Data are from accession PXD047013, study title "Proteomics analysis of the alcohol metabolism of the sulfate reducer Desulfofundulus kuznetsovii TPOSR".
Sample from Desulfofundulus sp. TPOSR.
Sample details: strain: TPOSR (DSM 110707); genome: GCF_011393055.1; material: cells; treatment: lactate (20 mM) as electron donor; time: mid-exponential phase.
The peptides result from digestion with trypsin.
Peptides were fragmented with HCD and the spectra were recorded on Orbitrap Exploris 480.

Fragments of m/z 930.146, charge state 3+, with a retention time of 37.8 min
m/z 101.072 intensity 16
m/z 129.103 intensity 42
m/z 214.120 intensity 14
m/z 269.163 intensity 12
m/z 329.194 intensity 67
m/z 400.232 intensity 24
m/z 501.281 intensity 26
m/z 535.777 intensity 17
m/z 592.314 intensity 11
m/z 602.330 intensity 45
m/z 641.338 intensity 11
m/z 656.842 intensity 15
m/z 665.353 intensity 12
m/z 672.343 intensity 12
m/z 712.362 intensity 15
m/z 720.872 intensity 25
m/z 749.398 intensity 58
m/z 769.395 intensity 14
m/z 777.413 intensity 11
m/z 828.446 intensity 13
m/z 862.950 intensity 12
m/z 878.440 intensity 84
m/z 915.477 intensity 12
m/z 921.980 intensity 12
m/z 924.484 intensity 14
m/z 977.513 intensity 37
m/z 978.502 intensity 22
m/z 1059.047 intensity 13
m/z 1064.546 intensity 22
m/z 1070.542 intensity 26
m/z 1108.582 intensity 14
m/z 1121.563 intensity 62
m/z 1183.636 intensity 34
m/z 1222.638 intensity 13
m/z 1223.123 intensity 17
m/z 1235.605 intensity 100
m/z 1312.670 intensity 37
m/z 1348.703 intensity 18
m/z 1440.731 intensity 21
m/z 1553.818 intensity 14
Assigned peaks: y3 (329.194), y4 (400.232), y5 (501.281), y6 (602.330), y7 (749.398), y8 (878.440), y9 (977.513), y10 (1064.546), y11 (1121.563), y12 (1235.605), y13 (1348.703), y19++ (1059.047), y20++ (1108.582), y22++ (1222.638), b3 (214.120), b7 (672.343), b8 (828.446), b10 (1070.542), b10++ (535.777), b11 (1183.636), b11++ (592.314), b12 (1312.670), b12++ (656.842), b13 (1440.731), b13++ (720.872), b14 (1553.818), b14++ (777.413), b16++ (862.950), b9-H2O (924.484), b13-NH3++ (712.362), a2 (129.103), immonium Q (101.072)
Ranking: {"GVGMDIVRNQIEQINGSVEFTTAPGR": "99%"}
Modified residues: none | Calculated monoisotopic mass: 2787.3974 Da | Share of listed intensity explained: 89% | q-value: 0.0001 | Neutral mass: 2787.416 Da | Order not shown by the fragments: G1-G3, D5-I6, N9-Q10, P24-R26